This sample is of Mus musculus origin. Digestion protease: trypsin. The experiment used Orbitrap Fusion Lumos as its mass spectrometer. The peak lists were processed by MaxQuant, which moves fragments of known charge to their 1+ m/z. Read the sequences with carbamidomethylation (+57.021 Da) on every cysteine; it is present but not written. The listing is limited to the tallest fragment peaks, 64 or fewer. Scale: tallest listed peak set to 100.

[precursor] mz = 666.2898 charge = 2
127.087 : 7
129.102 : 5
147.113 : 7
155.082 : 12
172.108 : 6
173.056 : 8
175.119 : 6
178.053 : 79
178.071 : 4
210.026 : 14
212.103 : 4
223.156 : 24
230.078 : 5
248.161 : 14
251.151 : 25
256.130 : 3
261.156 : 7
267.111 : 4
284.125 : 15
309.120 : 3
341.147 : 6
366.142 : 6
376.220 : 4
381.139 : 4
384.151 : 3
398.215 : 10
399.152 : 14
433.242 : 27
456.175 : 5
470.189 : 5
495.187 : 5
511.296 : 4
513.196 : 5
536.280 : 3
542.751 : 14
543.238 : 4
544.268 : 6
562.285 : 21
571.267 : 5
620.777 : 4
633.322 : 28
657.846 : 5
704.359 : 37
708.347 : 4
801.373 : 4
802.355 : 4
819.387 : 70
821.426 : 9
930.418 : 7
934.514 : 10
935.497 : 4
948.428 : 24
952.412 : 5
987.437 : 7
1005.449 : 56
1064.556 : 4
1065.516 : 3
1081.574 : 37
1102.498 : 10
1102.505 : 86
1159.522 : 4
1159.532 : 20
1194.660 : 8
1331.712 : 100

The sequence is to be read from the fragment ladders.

Charge 2+ and m/z 666.2898 put the neutral mass of the precursor at 1330.565 Da.

y series, C-terminal residue first, counted from water plus a proton (19.018):
y1 147.113: +128.095 = K
y2 248.161: +101.048 = T
y3 376.220: +128.059 = Q
y4 433.242: +57.022 = G
y5 562.285: +129.043 = E
y6 633.322: +71.037 = A
y7 704.359: +71.037 = A
y8 819.387: +115.028 = D
y9 948.428: +129.041 = E
y10 1005.449: +57.021 = G
y11 1102.498: +97.049 = P
y12 1159.522: +57.024 = G
Interval from the last y ion to the full peptide (MH+): 172.05 = a gap consistent with D + G

Take a proton (1.007) as the start and read the b series from the N-terminus:
b2 173.056: +172.049 = a gap consistent with D + G
b3 230.078: +57.022 = G
b5 384.151: +154.073 = a gap consistent with G + P
b6 513.196: +129.045 = E

What the steps support is [gap 172.049]GPGEDAAEGQTK; they leave the rest open.

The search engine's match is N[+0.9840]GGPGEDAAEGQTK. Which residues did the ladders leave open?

N[+0.9840]G accounts for the 172.049 gap (calc. 172.048).
Peptide mass: 1330.564 Da (calculated).

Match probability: 0.99
Annotation: 127.087 -> int. GP-CO, 129.102 -> y1-H2O, 147.113 -> y1, 155.082 -> int. GP, 173.056 -> b2, 212.103 -> int. GGP, 230.078 -> b3, 248.161 -> y2, 284.125 -> int. PGE, 309.120 -> b4-H2O, 341.147 -> int. GPGE, 366.142 -> b5-H2O, 376.220 -> y3, 384.151 -> b5, 399.152 -> int. PGED, 433.242 -> y4, 470.189 -> int. PGEDA, 495.187 -> b6-H2O, 513.196 -> b6, 542.751 -> y11-H2O++, 543.238 -> y11-NH3++, 562.285 -> y5, 633.322 -> y6, 704.359 -> y7, 801.373 -> y8-H2O, 802.355 -> y8-NH3, 819.387 -> y8, 930.418 -> y9-H2O, 948.428 -> y9, 987.437 -> y10-H2O, 1005.449 -> y10, 1102.498 -> y11, 1159.522 -> y12